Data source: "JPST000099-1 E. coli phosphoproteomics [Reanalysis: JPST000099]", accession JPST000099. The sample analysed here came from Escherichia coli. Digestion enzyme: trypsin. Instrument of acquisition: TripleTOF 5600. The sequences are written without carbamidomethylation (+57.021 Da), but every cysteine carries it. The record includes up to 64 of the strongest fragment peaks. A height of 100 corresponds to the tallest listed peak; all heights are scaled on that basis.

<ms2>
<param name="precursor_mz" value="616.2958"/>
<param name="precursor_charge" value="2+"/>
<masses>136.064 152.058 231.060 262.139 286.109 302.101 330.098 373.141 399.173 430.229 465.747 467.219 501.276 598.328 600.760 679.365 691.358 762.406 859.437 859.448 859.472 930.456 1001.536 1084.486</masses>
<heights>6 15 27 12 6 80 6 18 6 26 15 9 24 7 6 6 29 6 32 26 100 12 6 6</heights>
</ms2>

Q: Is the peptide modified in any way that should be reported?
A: No, nothing to report.

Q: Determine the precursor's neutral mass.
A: 1230.577 Da. Working: subtract the proton mass 1.00728 from the m/z, then multiply by 2.

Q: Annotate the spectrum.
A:
262.139: y2
691.358: y7
762.406: y8
859.448: y9
430.229: y9++
465.747: y10++
1001.536: y11
501.276: y11++
231.060: b2
302.101: b3
373.141: b4

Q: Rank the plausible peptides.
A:
1. DDAAPAAGSTLDK	almost certain, 99%

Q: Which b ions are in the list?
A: b2, b3 and b4.